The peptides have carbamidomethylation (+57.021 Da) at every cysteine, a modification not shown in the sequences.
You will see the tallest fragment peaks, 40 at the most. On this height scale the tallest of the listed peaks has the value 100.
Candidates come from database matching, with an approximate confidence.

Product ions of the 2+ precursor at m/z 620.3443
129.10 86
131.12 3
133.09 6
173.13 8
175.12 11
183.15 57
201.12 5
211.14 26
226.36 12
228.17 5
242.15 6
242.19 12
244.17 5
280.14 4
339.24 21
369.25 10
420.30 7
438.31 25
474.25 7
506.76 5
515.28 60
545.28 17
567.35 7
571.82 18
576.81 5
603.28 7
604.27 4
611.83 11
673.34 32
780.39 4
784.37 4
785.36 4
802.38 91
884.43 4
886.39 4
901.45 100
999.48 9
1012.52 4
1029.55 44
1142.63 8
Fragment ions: {"901.45": "y_8", "802.38": "y_7", "515.28": "y_9^2", "183.15": "a_2", "1029.55": "y_9", "673.34": "y_6", "211.14": "b_2", "438.31": "b_4", "339.24": "b_3", "571.82": "y_10^2", "545.28": "y_5", "242.19": "int. LK", "611.83": "parent-17^2", "175.12": "y_1", "1142.63": "y_10", "567.35": "b_5", "474.25": "y_4", "420.30": "b_4-18", "506.76": "y_9-17^2", "228.17": "int. KV", "884.43": "y_8-17", "784.37": "y_7-18", "1012.52": "y_9-17"}
Best match: PLKVEQANNAR
Confidence: very strong
Alternatives: none close
PTMs: none
Error: +0.7 ppm
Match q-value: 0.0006
Precursor neutral mass: 1238.674 Da
Residues the ladder does not order: N8-A10

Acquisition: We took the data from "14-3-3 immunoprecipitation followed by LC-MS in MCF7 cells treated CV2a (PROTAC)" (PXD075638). Sample source (organism): Homo sapiens. Experimental condition: strain: MCF7; material: cells; extract: pan-14-3-3 immunoprecipitation. Protease for the digest: trypsin. Fragment spectra were generated by HCD and measured on Orbitrap Exploris 480.